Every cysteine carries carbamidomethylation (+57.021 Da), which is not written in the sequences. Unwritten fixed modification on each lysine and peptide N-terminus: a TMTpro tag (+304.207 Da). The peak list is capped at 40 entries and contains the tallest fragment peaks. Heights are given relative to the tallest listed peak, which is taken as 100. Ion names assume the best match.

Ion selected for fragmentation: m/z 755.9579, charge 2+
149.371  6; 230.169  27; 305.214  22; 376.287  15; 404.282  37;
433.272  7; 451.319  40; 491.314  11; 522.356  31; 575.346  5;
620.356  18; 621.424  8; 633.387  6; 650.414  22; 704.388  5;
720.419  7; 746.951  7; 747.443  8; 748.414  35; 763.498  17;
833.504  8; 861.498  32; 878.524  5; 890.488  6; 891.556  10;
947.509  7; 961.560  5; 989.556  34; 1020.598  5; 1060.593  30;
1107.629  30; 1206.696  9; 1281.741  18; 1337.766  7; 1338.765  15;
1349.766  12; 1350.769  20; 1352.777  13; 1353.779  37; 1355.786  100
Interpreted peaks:
m/z 451.319: y1
m/z 522.356: y2
m/z 650.414: y3
m/z 763.498: y4
m/z 891.556: y5
m/z 1020.598: y6
m/z 1107.629: y7
m/z 404.282: b1
m/z 491.314: b2
m/z 620.356: b3
m/z 748.414: b4
m/z 861.498: b5
m/z 989.556: b6
m/z 1060.593: b7
m/z 633.387: y3-17
m/z 376.287: a1
m/z 720.419: a4
m/z 833.504: a5
m/z 961.560: a6
m/z 746.951: precursor-18(2+)
m/z 747.443: precursor-17(2+)
m/z 305.214: intact tag
Proposed peptide: VSEQLQAK
Posterior probability: 99%
Modifications: only the fixed ones | Formula: C54[13C]14H117N13[15N]4O20 | Theoretical neutral mass: 1509.9012 Da | Precursor mass error: +0.0 ppm | Intensity explained: 58% | Cleavages seen: 7 of 7 | Source protein: G2/mitotic-specific cyclin-B1 (CCNB1, P14635) | Location: 52-59 | Organism: Homo sapiens | Residues whose order the peaks leave open: none

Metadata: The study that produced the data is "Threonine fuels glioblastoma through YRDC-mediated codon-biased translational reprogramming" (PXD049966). Taxonomy: Homo sapiens. Sample details: strain: GSC456; material: glioblastoma stem cells; health: glioblastoma; fraction: 04. Cleavage enzyme: trypsin. Fragmentation: HCD; instrument: Orbitrap Fusion Lumos.